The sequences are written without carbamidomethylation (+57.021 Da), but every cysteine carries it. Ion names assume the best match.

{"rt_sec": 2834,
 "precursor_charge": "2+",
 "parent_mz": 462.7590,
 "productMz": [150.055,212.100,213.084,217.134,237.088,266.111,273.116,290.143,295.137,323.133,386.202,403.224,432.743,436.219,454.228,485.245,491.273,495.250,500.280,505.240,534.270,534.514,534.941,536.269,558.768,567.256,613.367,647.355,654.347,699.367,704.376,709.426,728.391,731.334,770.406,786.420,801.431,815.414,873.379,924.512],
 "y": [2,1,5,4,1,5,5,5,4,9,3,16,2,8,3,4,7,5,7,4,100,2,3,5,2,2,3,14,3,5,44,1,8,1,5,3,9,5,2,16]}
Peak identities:
ion	m/z
y3 +EVR	403.224
y4 +P	500.280
y5 +I	613.367
y6 +D	728.391
y3-NH3	386.202
precursor	924.512
Leading candidate: VPDIPEVR, probability 0.90
Calculated mass: 923.5076 Da
Mass error: -4.5 ppm
Share of listed intensity explained: 16%
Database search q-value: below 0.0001

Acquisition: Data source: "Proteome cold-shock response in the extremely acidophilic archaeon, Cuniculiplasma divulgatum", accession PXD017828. Material from Cuniculiplasma divulgatum was analysed. Sample conditions: strain: S5 (JCM 30642T); material: cells; medium: modified DSMZ medium 88. Cleaved with trypsin.